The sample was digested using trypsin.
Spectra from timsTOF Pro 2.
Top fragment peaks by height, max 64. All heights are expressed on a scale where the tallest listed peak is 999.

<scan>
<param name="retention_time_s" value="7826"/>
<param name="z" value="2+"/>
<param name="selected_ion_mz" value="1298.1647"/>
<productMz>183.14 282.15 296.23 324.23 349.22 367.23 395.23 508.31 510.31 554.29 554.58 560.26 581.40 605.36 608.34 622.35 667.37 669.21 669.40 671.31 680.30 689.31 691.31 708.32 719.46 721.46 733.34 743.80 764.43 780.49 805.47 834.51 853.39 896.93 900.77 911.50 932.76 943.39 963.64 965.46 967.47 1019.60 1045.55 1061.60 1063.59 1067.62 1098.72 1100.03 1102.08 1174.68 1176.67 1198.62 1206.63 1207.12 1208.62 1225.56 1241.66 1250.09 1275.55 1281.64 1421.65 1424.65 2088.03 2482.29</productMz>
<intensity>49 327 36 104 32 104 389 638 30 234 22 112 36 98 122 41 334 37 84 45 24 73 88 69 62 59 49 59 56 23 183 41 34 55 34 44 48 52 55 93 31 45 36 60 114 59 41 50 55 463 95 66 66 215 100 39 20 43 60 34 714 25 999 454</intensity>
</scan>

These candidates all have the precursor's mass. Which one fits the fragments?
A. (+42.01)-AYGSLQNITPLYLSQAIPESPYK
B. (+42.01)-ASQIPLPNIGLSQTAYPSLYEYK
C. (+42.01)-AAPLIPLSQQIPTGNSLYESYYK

Option: C; peptide: (+42.01)-AAPLIPLSQQIPTGNSLYESYYK. Per candidate, the matched b and y ions number 2 for A, 2 for B and 14 for C.

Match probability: 0.99
Assigned peaks:
560.26	y4
689.31	y5
965.46	y7
1421.65	y12
2088.03	y18
2482.29	y22
1241.66	y22(2+)
282.15	b3
395.23	b4
508.31	b5
605.36	b6
805.47	b8
1061.60	b10
1174.68	b11
671.31	y5-18
367.23	a4
324.23	internal PLI
554.29	internal PLSQQ